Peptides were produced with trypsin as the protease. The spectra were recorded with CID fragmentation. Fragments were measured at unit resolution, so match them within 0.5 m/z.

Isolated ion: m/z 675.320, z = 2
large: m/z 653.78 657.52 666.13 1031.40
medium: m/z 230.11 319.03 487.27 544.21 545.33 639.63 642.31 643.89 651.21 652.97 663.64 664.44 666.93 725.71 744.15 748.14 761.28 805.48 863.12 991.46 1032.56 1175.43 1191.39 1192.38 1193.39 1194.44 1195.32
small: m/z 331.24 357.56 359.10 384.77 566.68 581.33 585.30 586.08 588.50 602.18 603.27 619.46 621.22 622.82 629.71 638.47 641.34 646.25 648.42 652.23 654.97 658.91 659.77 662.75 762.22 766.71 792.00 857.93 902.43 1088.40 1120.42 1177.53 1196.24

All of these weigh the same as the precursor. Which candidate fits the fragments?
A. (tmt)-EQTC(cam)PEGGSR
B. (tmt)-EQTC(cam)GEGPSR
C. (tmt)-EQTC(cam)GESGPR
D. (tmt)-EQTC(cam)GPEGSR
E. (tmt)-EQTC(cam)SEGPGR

D: (tmt)-EQTC(cam)GPEGSR.

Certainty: 0.99
Matched peaks:
* 319.03 = y3+
* 331.24 = a1+
* 359.10 = b1+
* 487.27 = b2+
* 545.33 = y5+
* 585.30 = y6-NH3+
* 602.18 = y6+
* 666.13 = prec-H2O++
* 748.14 = b4+
* 805.48 = b5+
* 863.12 = y8+
* 902.43 = b6+
* 991.46 = y9+
* 1031.40 = b7+
* 1032.56 = b7+ iso1
* 1088.40 = b8+
* 1175.43 = b9+